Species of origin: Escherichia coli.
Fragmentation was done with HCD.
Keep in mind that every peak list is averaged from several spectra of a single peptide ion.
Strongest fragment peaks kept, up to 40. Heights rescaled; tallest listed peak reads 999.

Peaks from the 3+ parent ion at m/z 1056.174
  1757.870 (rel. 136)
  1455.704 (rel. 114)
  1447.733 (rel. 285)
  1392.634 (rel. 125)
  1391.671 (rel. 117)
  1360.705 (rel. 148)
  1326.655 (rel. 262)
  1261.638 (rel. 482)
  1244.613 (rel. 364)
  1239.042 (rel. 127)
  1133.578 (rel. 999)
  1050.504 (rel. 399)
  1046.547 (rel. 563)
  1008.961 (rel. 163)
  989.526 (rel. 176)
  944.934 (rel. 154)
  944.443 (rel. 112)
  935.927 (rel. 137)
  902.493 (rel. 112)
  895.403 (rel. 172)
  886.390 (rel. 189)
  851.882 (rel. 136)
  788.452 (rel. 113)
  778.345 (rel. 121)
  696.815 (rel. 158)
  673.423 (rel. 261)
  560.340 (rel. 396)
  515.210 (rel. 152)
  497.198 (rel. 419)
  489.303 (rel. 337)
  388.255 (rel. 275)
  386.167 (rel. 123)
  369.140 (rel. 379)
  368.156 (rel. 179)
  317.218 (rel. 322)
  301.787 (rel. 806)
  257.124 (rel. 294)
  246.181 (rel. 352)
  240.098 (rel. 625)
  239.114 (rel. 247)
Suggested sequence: QQEEPEHFRLDYFSVQSGSNDIATAAVK
Reliability: very strong
Mods: none | Intensity explained: 86% | Bonds covered: 18 of 27 | From protein: 2-isopropylmalate synthase (leuA, P09151) | Protein positions: 384-411 | Order not fixed by the main ion series: P5-D11, Y12-F13, V27-K28
What each peak is: [(239.114, "b2-H2O"), (240.098, "b2-NH3"), (246.181, "y2"), (257.124, "b2"), (317.218, "y3"), (368.156, "b3-H2O"), (369.140, "b3-NH3"), (386.167, "b3"), (388.255, "y4"), (489.303, "y5"), (497.198, "b4-H2O"), (515.210, "b4"), (560.340, "y6"), (673.423, "y7"), (696.815, "b11-NH3++"), (778.345, "b12-NH3++"), (788.452, "y8"), (851.882, "b13-NH3++"), (902.493, "y9"), (944.443, "b15-H2O++"), (944.934, "b15-NH3++"), (989.526, "y10"), (1008.961, "b16-NH3++"), (1046.547, "y11"), (1050.504, "parent-NH3+++"), (1133.578, "y12"), (1239.042, "b21-NH3++"), (1244.613, "y13-NH3"), (1261.638, "y13"), (1326.655, "y24++"), (1360.705, "y14"), (1447.733, "y15"), (1455.704, "y26++"), (1757.870, "y17")]